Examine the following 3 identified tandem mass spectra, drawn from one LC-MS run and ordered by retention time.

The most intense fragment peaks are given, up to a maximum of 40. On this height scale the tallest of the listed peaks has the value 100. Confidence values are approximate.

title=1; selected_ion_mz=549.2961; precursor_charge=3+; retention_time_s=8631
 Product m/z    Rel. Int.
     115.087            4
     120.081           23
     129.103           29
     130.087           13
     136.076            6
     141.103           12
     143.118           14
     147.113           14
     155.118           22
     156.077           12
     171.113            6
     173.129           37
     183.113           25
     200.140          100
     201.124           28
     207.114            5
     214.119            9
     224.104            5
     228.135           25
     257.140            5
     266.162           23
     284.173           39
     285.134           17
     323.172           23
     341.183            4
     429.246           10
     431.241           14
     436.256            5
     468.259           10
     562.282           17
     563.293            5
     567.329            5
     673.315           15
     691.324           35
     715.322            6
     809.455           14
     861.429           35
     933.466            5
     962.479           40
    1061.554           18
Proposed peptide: N[Deamidated]IRTVVTGIEMFHK
Match confidence: 85%
Lower-ranked matches: NIR[Deamidated]TVVTGIEMFHK - 10%
These differ only in where the modification sits.
Molecular formula: C73H120N20O21S | Theoretical neutral mass: 1644.8658 Da | Share of listed intensity explained: 54% | Species: Homo sapiens
Annotation (first sequence):
- 120.081: Imm-F
- 129.103: y1-H2O
- 130.087: y1-NH3
- 143.118: internal-GI-CO
- 147.113: y1
- 171.113: internal-GI
- 201.124: a2
- 257.140: internal-FH-CO
- 266.162: y2-H2O
- 284.173: y2
- 285.134: internal-FH
- 431.241: y3
- 468.259: b4-H2O
- 562.282: y4
- 567.329: b5-H2O
- 673.315: y5-H2O
- 691.324: y5
- 861.429: y7
- 962.479: y8
- 1061.554: y9

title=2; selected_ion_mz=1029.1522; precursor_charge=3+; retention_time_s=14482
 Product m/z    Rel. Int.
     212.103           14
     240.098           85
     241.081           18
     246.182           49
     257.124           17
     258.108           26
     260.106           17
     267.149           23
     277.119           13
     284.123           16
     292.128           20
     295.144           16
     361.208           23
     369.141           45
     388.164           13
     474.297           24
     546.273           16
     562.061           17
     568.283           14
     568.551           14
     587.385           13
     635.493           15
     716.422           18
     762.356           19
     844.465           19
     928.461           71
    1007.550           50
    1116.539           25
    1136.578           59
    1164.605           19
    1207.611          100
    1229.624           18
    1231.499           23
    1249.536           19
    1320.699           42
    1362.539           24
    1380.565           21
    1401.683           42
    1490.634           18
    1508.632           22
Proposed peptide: EQEMTEMRDVMQQQLAEYQELLDVK with an M+1 precursor
Match confidence: 90%
Molecular formula: C129H210N34O47S3 | Theoretical neutral mass: 3083.4250 Da | Share of listed intensity explained: 69% | Species: Homo sapiens
Annotation:
- 240.098: b2-H2O
- 241.081: b2-NH3
- 246.182: y2
- 257.124: internal-QQ
- 258.108: b2
- 260.106: internal-MQ
- 292.128: internal-YQ
- 361.208: y3
- 369.141: b3-H2O
- 388.164: internal-MQQ
- 474.297: y4
- 587.385: y5
- 716.422: y6
- 844.465: y7
- 1007.550: y8
- 1136.578: y9
- 1207.611: y10
- 1231.499: b10-H2O
- 1249.536: b10
- 1320.699: y11
- 1362.539: b11-H2O
- 1380.565: b11
- 1490.634: b12-H2O
- 1508.632: b12

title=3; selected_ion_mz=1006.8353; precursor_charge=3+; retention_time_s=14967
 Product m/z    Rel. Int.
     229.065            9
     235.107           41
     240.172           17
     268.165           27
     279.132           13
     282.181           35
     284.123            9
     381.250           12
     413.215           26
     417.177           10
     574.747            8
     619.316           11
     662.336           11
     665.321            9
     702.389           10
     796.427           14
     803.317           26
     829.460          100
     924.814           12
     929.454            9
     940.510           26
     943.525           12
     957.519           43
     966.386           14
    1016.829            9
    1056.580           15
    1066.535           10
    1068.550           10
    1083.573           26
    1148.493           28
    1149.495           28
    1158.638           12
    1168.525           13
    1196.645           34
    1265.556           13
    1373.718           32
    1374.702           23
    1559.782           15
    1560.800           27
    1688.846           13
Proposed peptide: DFPGIYTTINAHQWSETVQPIMEALR with an M+1 precursor
Match confidence: 85%
Lower-ranked matches: other - 15%
Molecular formula: C136H205N35O41S | Theoretical neutral mass: 3016.4753 Da | Share of listed intensity explained: 39% | Species: Homo sapiens
Annotation:
- 235.107: a2
- 268.165: internal-PGI
- 417.177: b4
- 619.316: y5
- 829.460: y7
- 940.510: y8-NH3
- 957.519: y8
- 1056.580: y9
- 1373.718: y12
- 1559.782: y13

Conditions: The sample derives from Homo sapiens. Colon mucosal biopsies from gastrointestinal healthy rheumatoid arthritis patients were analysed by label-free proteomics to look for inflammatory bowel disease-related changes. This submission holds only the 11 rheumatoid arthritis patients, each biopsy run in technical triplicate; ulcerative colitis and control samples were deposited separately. Recorded for this sample: material: colon mucosa biopsy; clinical group: rheumatoid arthritis, gastrointestinal healthy; method: label-free LC-MS/MS, Q Exactive Plus, positive DDA. Protein digestion was performed with trypsin. Frag. method: HCD.